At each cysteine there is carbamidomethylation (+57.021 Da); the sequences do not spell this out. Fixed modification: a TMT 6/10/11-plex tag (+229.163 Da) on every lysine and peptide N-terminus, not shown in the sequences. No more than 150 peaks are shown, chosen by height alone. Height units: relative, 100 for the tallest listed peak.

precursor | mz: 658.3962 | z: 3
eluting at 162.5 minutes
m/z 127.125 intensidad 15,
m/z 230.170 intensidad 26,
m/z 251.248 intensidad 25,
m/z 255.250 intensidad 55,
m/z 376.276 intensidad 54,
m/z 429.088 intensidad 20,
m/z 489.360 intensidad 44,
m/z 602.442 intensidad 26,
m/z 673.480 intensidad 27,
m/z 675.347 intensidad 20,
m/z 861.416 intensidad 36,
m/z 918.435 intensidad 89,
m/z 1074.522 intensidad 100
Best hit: TNTEADGVGIIALLK
P(correct): 99%
PTMs: only the fixed ones | Theoretical neutral mass: 1972.1610 Da | Bond coverage: 8 of 14 | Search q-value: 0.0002 | Protein: ADP-sugar pyrophosphatase (A0A3Q2C9U0) | Precursor neutral mass: 1972.167 Da | Order taken from the database: T1-E4, A5-D6, V8-G9
Peaks accounted for: 127.125 -> reporter | 230.170 -> whole tag | 376.276 -> y1 | 489.360 -> y2 | 602.442 -> y3 | 673.480 -> y4 | 675.347 -> b4 | 861.416 -> b6 | 918.435 -> b7 | 1074.522 -> b9

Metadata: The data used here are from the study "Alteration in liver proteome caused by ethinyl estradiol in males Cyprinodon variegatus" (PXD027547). Taxonomy: Cyprinodon variegatus. Sample details: run type: fraction series; material: liver; sex: male; TMT mix: 5 ethinyl estradiol 100 ng/L pools and 5 solvent control (DMSO) pools; time: 7 days exposure. Protein cleavage by trypsin. The instrument in this experiment was LTQ Orbitrap Elite.